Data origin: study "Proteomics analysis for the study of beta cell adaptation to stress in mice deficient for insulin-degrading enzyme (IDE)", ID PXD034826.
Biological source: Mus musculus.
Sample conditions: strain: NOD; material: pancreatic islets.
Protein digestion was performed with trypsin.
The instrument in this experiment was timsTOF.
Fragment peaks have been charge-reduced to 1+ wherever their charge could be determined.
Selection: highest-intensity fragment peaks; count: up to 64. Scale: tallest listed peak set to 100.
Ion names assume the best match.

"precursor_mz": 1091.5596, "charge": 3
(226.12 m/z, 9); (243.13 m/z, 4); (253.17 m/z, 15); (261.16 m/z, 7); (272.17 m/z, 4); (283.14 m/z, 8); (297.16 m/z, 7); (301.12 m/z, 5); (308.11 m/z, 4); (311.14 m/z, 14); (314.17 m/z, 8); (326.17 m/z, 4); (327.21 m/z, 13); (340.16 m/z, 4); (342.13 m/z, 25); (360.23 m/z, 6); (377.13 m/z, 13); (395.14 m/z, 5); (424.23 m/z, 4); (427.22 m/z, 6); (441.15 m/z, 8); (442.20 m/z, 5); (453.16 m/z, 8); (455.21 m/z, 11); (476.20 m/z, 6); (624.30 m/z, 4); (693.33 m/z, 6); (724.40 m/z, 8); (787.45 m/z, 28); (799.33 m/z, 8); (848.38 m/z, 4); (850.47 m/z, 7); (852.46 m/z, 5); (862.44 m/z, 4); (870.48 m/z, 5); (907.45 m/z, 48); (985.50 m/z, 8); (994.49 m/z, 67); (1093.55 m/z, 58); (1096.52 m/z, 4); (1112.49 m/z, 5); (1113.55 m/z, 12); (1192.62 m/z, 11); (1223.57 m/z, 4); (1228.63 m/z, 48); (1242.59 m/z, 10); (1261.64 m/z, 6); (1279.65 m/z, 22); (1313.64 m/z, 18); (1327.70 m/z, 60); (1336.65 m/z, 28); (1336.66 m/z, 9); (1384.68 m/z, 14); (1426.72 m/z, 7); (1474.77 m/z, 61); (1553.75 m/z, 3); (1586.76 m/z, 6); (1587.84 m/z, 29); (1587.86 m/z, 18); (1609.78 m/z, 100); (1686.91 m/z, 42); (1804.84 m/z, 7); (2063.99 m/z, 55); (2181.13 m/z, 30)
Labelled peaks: int(PQ) (226.12), int(FL) (261.16), int(C[+57.0215]F) (308.11), b2 (327.21), y3 (360.23), int(C[+57.0215]FS-H2O) (377.13), int(C[+57.0215]FS) (395.14), int(PQTD) (442.20), b6 (787.45), y8 (907.45), y9 (994.49), y10 (1093.55), y11 (1192.62), b10 (1228.63), y12-H2O (1261.64), y12 (1279.65), b11 (1327.70), y13 (1426.72), b12 (1474.77), y14 (1586.76), b13 (1587.86), b14 (1686.91)
Candidate sequences:
1. [+57.0215]-LRPLSYPQTDVFLVC[+57.0215]FSVVSPSSFENVK (0.55)
Observed mass: 3271.657 Da